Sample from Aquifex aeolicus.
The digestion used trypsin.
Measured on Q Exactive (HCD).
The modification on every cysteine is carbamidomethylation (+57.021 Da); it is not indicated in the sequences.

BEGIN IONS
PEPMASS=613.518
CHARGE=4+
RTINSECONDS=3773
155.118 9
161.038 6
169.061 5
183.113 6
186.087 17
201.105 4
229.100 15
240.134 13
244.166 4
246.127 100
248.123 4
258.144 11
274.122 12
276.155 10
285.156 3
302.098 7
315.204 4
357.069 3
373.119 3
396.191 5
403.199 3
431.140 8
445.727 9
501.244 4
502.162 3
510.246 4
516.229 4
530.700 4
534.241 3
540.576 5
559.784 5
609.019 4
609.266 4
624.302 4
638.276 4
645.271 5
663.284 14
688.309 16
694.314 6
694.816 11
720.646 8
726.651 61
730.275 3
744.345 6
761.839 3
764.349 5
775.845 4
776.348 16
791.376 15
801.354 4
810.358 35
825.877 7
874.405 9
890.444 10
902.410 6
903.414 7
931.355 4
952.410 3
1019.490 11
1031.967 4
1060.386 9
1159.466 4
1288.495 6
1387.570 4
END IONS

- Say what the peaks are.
    246.13 a2
  258.14 y2-H2O
  274.12 b2
  276.16 y2
  302.10 internal-N[Deamidated]GE
  373.12 internal-PCD
  396.19 y6^2
  431.14 internal-N[Deamidated]GEE
  445.73 y7^2
  501.24 y8-H2O^2
  502.16 internal-PCDE
  510.25 y8^2
  516.23 y4-H2O
  534.24 y4
  540.58 y13^3
  559.78 y9^2
  609.02 parent-H2O^4
  609.27 parent-NH3^4
  624.30 y10^2
  645.27 y5-H2O
  663.28 y5
  688.31 y17^3
  726.65 y18^3
  730.28 internal-PCDEVE
  761.84 y12^2
  764.35 y19^3
  791.38 y6
  801.35 y13-H2O^2
  810.36 y13^2
  874.41 y14^2
  890.44 y7
  1019.49 y8
  1031.97 y17^2

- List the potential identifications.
  1) CLN[Deamidated]GEEKPCDEVEVKEEEEK, fairly high

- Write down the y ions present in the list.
  y2, y4, y5, y6, y7, y8, y9, y10, y12, y13, y14, y17, y18 and y19.

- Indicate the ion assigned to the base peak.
  m/z 246.127 is labelled a2, which refers to the first 2 residues (CL), charge 1+, minus CO.